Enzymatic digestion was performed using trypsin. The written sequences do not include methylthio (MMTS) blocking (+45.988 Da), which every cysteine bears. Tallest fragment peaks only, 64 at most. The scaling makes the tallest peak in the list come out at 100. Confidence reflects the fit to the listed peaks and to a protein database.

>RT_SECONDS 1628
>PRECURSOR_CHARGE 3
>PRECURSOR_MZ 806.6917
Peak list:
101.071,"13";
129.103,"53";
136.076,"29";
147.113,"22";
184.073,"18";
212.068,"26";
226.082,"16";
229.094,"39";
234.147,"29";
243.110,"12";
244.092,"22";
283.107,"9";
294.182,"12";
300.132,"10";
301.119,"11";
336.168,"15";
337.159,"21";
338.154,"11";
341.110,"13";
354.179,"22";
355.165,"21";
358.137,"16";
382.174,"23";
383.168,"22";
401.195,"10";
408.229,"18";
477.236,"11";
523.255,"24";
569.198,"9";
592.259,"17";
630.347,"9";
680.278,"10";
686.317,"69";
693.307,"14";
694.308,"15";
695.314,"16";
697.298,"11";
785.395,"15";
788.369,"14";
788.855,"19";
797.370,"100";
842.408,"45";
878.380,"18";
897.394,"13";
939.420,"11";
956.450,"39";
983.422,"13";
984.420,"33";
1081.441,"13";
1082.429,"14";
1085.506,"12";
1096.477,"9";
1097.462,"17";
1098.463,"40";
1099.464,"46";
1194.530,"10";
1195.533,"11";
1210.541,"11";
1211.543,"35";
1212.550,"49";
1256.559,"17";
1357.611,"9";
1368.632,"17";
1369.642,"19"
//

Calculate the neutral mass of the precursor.
Computed: 2417.053 Da. Method: (m/z − 1.00728) × 3.

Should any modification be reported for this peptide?
The answer is no.

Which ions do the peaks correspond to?
- 147.113: y1 +K
- 294.182: y2 +F
- 408.229: y3 +N
- 523.255: y4 +D
- 686.317: y5 +Y
- 842.408: y7 +GV
- 956.450: y8 +N
- 1256.559: y11 +GNE
- 1357.611: y12 +T
- 229.094: b2 +NN
- 358.137: b3 +E
- 129.103: y1-H2O
- 939.420: y8-NH3
- 212.068: b2-NH3
- 341.110: b3-NH3
- 569.198: b5-NH3
- 697.298: b6-NH3
- 136.076: imm(Y)

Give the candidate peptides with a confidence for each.
NNENNKPSYTGNENGVYDNFK (confidence 0.99)

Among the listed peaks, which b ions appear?
b2 and b3.